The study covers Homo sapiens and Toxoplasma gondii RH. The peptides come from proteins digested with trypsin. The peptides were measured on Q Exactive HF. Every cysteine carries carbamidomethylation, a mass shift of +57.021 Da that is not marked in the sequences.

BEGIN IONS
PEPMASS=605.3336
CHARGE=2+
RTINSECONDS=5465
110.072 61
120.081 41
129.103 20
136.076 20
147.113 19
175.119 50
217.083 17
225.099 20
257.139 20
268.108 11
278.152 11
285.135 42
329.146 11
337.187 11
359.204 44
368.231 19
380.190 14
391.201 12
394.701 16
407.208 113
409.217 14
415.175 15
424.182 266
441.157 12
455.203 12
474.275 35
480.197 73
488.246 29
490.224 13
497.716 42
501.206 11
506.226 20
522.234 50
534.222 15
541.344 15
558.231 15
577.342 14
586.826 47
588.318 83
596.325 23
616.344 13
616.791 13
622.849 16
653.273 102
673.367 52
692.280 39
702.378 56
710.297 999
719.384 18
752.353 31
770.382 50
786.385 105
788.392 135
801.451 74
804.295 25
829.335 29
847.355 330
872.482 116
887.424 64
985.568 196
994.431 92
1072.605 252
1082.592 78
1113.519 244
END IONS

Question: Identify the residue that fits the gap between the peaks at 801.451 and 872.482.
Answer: The spacing of 71.031 matches alanine (A), whose residue mass is 71.037.

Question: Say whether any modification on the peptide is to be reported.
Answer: No, none to report.

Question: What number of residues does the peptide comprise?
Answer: 11 residues in total.

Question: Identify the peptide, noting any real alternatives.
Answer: {"HSLAVIDELGR": "99%"}

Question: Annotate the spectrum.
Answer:
175.119	y1 +R
474.275	y4 +ELG
702.378	y6 +ID
801.451	y7 +V
872.482	y8 +A
985.568	y9 +L
1072.605	y10 +S
225.099	b2 +HS
409.217	b4 +LA
596.325	parent-H2O 2+
110.072	imm. H

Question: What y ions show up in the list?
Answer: y1, y4, y6, y7, y8, y9 and y10.